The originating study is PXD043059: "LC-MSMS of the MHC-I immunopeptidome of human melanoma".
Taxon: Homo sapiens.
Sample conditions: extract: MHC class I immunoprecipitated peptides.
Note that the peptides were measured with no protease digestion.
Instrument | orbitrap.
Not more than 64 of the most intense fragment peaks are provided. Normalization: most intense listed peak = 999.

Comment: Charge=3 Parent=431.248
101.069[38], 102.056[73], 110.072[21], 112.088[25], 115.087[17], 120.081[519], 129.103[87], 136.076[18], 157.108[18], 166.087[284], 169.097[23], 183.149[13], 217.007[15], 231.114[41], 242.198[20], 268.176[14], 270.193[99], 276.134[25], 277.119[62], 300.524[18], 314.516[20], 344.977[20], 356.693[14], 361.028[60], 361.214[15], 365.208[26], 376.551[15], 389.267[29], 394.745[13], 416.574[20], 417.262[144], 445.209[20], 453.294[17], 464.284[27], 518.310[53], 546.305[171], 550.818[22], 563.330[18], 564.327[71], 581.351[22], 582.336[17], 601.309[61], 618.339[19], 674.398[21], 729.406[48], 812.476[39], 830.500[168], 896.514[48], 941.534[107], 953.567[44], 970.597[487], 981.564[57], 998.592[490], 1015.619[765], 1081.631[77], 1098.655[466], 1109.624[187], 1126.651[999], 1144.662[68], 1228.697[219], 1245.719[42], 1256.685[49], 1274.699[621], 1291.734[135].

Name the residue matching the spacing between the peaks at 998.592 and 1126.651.
They sit 128.059 apart, and that matches glutamine (Q) (residue mass 128.059).

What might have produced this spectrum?
RLFEKRPAQF
Confidence in the match: very strong, 99%

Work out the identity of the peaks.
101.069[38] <unassigned>, 102.056[73] <imm. E>, 110.072[21] <unassigned>, 112.088[25] <imm. R-NH3>, 115.087[17] <unassigned>, 120.081[519] <imm. F>, 129.103[87] <unassigned>, 136.076[18] <unassigned>, 157.108[18] <unassigned>, 166.087[284] <y1+>, 169.097[23] <internal-PA>, 183.149[13] <unassigned>, 217.007[15] <unassigned>, 231.114[41] <unassigned>, 242.198[20] <a2+>, 268.176[14] <unassigned>, 270.193[99] <b2+>, 276.134[25] <y2-H2O+>, 277.119[62] <y2-NH3+>, 300.524[18] <unassigned>, 314.516[20] <unassigned>, 344.977[20] <unassigned>, 356.693[14] <unassigned>, 361.028[60] <unassigned>, 361.214[15] <unassigned>, 365.208[26] <y6-NH3++>, 376.551[15] <unassigned>, 389.267[29] <a3+>, 394.745[13] <unassigned>, 416.574[20] <unassigned>, 417.262[144] <b3+>, 445.209[20] <y4-NH3+>, 453.294[17] <internal-KRPA>, 464.284[27] <b7++>, 518.310[53] <a4+>, 546.305[171] <b4+>, 550.818[22] <unassigned>, 563.330[18] <unassigned>, 564.327[71] <unassigned>, 581.351[22] <unassigned>, 582.336[17] <unassigned>, 601.309[61] <y5-NH3+>, 618.339[19] <y5+>, 674.398[21] <b5+>, 729.406[48] <y6-NH3+>, 812.476[39] <unassigned>, 830.500[168] <b6+>, 896.514[48] <unassigned>, 941.534[107] <unassigned>, 953.567[44] <unassigned>, 970.597[487] <a8+>, 981.564[57] <b8-NH3+>, 998.592[490] <b8+>, 1015.619[765] <unassigned>, 1081.631[77] <unassigned>, 1098.655[466] <a9+>, 1109.624[187] <b9-NH3+>, 1126.651[999] <b9+>, 1144.662[68] <unassigned>, 1228.697[219] <unassigned>, 1245.719[42] <unassigned>, 1256.685[49] <unassigned>, 1274.699[621] <unassigned>, 1291.734[135] <prec+>.

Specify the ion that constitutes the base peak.
The annotation at m/z 1126.651 is b9+, which stands for the first 9 residues (RLFEKRPAQ), charge 1+.

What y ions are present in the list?
y1 and y5.